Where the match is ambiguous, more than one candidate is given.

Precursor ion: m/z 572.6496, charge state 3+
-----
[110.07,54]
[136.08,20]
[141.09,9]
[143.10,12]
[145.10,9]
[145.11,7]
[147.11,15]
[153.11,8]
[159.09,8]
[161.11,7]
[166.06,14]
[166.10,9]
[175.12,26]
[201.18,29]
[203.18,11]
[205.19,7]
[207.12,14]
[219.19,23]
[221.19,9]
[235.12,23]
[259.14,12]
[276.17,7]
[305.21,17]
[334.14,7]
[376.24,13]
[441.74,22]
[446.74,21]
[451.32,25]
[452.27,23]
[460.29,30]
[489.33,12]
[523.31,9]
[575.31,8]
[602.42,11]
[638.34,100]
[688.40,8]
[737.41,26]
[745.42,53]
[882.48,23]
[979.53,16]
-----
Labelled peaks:
m/z 175.12: y1 +R
m/z 276.17: y2 +T
m/z 460.29: y4 +AI
m/z 575.31: y5 +D
m/z 688.40: y6 +L
m/z 745.42: y7 +G
m/z 882.48: y8 +H
m/z 441.74: y8++
m/z 979.53: y9 +P
m/z 452.27: b1 +(+304.21)-F
m/z 523.31: b2 +A
m/z 638.34: b3 +D
m/z 737.41: b4 +V
m/z 259.14: y2-NH3
m/z 207.12: internal PH-CO
m/z 235.12: internal PH
m/z 110.07: imm. H
m/z 305.21: tag ion
Candidate peptides: {"(+304.21)-FADVPHGLDAITR": "99%"}
PTMs: an iTRAQ 8-plex tag on the N-terminus
Elemental formula: C70[13C]7H122N21[15N]O22
Cleavages seen: 11 of 12
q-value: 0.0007
Residues the ladder does not order: A10-I11

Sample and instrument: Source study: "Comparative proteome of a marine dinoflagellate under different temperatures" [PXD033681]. Origin (species): Prorocentrum donghaiense. Experimental condition: material: cells; medium: K medium in filtered seawater (30 psu); itraq mix: 19, 22, 25 and 28 °C, two biological replicates each. The proteins had been digested by trypsin. Fragmentation was carried out by HCD, with Q Exactive as the instrument.